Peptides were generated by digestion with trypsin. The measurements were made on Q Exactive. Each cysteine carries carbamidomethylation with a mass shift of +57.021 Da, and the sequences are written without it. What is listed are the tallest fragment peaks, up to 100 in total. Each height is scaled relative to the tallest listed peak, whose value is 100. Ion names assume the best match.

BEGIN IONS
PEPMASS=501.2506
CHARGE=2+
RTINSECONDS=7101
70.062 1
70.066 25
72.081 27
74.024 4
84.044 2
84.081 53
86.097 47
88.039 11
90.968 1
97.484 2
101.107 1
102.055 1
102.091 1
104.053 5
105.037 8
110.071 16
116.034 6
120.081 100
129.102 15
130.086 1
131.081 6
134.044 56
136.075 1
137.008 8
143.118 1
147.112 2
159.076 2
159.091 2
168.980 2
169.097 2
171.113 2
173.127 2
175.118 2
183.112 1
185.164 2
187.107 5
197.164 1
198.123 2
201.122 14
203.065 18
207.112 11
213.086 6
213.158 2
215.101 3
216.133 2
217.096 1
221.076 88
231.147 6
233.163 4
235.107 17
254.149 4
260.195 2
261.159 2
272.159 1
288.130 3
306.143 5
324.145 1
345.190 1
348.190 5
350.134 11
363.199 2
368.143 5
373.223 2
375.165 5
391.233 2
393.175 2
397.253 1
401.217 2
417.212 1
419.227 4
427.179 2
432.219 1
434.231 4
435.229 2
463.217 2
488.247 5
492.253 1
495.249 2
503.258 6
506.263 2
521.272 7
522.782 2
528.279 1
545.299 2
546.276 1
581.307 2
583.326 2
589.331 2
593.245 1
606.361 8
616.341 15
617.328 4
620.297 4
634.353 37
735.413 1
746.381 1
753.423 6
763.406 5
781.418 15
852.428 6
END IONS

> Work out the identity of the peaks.
84.081 [immonium K-NH3], 86.097 [immonium L/I], 88.039 [immonium D], 101.107 [a1], 116.034 [y1-H2O], 120.081 [immonium F], 131.081 [internal AS-CO], 134.044 [y1], 159.076 [internal AS], 173.127 [internal SL-CO], 183.112 [internal SL-H2O], 198.123 [b2-H2O], 201.122 [internal SL], 203.065 [y2-H2O], 207.112 [internal SF-CO], 216.133 [b2], 217.096 [internal SF-H2O], 221.076 [y2], 233.163 [internal LF-CO], 235.107 [internal SF], 254.149 [internal ASL-H2O], 261.159 [internal LF], 272.159 [internal ASL], 288.130 [internal SFA-H2O], 306.143 [internal SFA], 345.190 [b3-H2O], 348.190 [internal SLF], 350.134 [y3-H2O], 363.199 [b3], 368.143 [y3], 393.175 [internal SFAS], 417.212 [b4-NH3], 419.227 [internal FASL], 434.231 [b4], 463.217 [y4-H2O], 503.258 [b5-H2O], 521.272 [b5], 606.361 [a6], 616.341 [b6-H2O], 617.328 [b6-NH3], 634.353 [b6], 753.423 [a7], 763.406 [b7-H2O], 781.418 [b7]

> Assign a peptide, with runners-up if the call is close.
KSFASLFSD
Assignment confidence: 0.99
Other candidates: nothing close

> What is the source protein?
Synapsin-1 (Syn1, P09951, Rattus norvegicus), residues 696 to 704 (not unique: other genes encoding it, 8).